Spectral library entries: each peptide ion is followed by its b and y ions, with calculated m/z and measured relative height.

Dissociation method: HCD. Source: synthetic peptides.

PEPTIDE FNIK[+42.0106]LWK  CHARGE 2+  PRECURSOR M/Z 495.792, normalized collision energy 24
147.113 320 y1
262.119 969 b2
333.192 380 y2
365.237 100 y5^2+
375.203 150 b3
422.258 60 y6^2+
446.276 320 y3
545.308 100 b4
616.382 649 y4
658.392 110 b5
729.466 999 y5
843.509 480 y6

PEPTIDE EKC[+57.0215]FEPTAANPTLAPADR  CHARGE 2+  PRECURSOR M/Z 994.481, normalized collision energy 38
175.119 290 y1
258.145 100 b2
361.183 10 y3
418.175 250 b3
458.236 420 y4
529.273 250 y5
565.244 70 b4
642.357 80 y6
694.286 70 b5
743.405 40 y7
840.457 440 y8
954.500 190 y9
1025.537 170 y10
1096.575 140 y11
1197.622 90 y12
1294.675 999 y13
1423.718 120 y14
1570.786 60 y15
1730.817 20 y16

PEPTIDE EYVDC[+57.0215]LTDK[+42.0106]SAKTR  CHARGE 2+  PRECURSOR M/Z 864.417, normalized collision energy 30
175.119 110 y1
276.167 190 y2
293.113 649 b2
392.182 30 b3
404.262 120 y3
474.759 30 y8^2+
475.299 140 y4
507.209 50 b4
531.301 40 y9^2+
562.331 290 y5
611.316 370 y10^2+
667.239 30 b5
668.830 350 y11^2+
718.364 360 y12^2+
732.436 430 y6
799.896 80 y13^2+
847.463 370 y7
948.511 999 y8
1061.595 330 y9
1221.626 300 y10
1336.653 549 y11
1435.721 140 y12

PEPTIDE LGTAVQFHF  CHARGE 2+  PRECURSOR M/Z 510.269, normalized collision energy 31
166.086 170 y1
171.113 500 b2
272.160 350 b3
303.145 839 y2
339.174 140 y5^2+
343.198 90 b4
374.692 999 y6^2+
425.216 80 y7^2+
427.730 40 b8^2+
442.266 30 b5
450.214 470 y3
578.272 619 y4
677.341 999 y5
717.393 50 b7
748.378 779 y6
849.425 370 y7
906.447 869 y8

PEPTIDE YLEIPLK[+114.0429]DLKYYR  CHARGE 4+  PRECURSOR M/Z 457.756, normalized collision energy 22
175.119 20 y1
251.126 20 y3^2+
277.155 210 b2
315.174 30 y4^2+
338.182 20 y2
367.201 20 y7^3+
371.716 539 y5^2+
406.197 300 b3
437.247 589 y9^3+
474.942 60 y10^3+
501.246 130 y3
517.956 70 y11^3+
519.281 180 b4
543.795 40 b8^2+
550.298 599 y7^2+
555.651 160 y12^3+
606.840 320 y8^2+
616.334 100 b5
629.341 20 y4
655.367 999 y9^2+
711.909 100 y10^2+
776.430 30 y11^2+

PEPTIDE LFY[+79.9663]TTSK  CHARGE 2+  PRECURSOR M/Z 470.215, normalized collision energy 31
147.113 150 y1
234.145 190 y2
261.160 100 b2
335.193 200 y3
413.673 140 y6^2+
436.240 210 y4
504.189 70 b3
605.237 10 b4
679.270 919 y5
826.338 999 y6

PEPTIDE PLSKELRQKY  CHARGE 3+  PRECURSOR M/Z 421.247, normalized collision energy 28
182.081 461 y1
211.144 61 b2
298.176 77 b3
310.176 46 y2
354.214 707 y5^2+
412.753 31 b7^2+
418.735 138 y6^2+
426.271 46 b4
476.782 61 b8^2+
482.782 999 y7^2+
540.830 476 b9^2+
555.314 200 b5
594.336 61 y4
707.420 92 y5
836.462 230 y6
964.557 61 y7

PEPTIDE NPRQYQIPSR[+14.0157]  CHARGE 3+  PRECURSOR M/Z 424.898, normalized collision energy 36
187.113 120 y3^2+
189.135 290 y1
212.103 20 b2
248.635 30 b4^2+
276.167 140 y2
330.167 30 b5^2+
368.204 70 b3
373.219 999 y3
486.303 180 y4
496.263 160 b4
531.296 10 y8^2+
579.823 60 y9^2+
614.362 20 y5
659.326 220 b5
787.385 210 b6